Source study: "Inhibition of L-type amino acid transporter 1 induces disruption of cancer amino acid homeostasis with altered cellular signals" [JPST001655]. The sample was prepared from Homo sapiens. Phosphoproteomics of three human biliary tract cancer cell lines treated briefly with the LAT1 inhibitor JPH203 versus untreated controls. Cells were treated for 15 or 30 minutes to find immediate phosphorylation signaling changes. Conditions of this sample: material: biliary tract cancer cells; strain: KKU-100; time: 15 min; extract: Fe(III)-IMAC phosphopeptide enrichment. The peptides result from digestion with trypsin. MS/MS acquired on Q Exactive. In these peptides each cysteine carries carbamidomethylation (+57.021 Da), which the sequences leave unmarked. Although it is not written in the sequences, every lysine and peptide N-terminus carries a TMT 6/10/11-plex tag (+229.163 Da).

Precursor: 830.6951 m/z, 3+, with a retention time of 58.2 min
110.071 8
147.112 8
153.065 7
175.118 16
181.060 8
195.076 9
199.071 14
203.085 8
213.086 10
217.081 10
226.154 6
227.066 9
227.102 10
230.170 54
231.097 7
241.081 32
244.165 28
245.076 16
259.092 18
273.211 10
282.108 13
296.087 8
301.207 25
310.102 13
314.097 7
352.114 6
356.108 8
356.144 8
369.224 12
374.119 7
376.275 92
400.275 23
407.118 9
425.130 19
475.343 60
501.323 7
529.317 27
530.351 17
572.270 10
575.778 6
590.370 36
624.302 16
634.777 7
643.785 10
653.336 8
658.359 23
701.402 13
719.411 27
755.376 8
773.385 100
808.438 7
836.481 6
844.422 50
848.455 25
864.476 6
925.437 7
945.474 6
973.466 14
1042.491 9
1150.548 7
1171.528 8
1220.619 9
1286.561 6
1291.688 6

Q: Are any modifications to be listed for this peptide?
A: Yes, namely phosphorylation on S8.

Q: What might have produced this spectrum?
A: AVEEDAES[+79.9663]EDEEEEDVK 0.99

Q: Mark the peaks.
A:
376.275 y1
475.343 y2
590.370 y3
719.411 y4
848.455 y5
301.207 b1
400.275 b2
529.317 b3
658.359 b4
773.385 b5
844.422 b6
973.466 b7
701.402 y4-H2O
755.376 b5-H2O
1042.491 b8-H3PO4
1171.528 b9-H3PO4
1286.561 b10-H3PO4
273.211 a1
501.323 a3
945.474 a7
217.081 internal ED-CO
227.066 internal ED-H2O
231.097 internal EE-CO
241.081 internal EE-H2O
245.076 internal ED
259.092 internal EE
356.108 internal EED-H2O
374.119 internal EED
230.170 whole tag

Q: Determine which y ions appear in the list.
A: y1, y2, y3, y4 and y5.

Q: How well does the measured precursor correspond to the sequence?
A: Error +0.4 ppm vs. calculated m/z 830.6947.